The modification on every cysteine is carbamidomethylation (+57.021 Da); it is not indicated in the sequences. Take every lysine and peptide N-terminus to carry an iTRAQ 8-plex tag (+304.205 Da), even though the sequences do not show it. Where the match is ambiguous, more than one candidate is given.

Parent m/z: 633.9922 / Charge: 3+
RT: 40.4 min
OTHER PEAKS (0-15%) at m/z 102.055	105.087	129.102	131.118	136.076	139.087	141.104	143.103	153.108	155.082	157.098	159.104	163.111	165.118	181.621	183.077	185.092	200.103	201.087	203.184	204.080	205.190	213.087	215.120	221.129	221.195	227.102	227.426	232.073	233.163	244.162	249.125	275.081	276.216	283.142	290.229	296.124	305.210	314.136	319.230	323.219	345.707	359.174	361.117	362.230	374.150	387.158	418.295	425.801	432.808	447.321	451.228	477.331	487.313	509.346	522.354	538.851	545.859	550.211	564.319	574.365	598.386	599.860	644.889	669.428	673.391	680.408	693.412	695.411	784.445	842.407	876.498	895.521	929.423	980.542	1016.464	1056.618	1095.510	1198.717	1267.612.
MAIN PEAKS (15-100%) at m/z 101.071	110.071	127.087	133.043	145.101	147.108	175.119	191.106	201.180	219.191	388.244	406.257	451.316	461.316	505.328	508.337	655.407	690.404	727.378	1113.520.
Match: TVQGPPSSDYIFER (0.99)
Modified residues: only the fixed ones
Monoisotopic mass: 1898.9681 Da
Mass error: -7.0 ppm
Matched intensity: 25%
Bonds covered: 12 of 13
Measured neutral mass: 1898.955 Da
Order taken from the database: F12-E13
Peak identities: 101.071: imm Q; 102.055: imm E; 136.076: imm Y; 175.119: y1; 283.142: QGP internal; 305.210: cleaved tag; 406.257: b1; 451.228: y3; 477.331: a2; 487.313: b2-H2O; 505.328: b2; 550.211: PSSDY internal; 564.319: y4; 673.391: b4-NH3; 690.404: b4; 727.378: y5; 842.407: y6; 929.423: y7; 1016.464: y8; 1095.510: y9-H2O; 1113.520: y9; 1267.612: y11

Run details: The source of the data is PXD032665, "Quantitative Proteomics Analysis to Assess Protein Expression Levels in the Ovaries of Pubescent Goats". The sample analysed here came from Capra hircus. Sample conditions: strain: Anhui white goat; material: ovary; itraq mix: prepubertal and pubertal ovaries. Proteins were proteolysed with trypsin. Acquired on Q Exactive HF.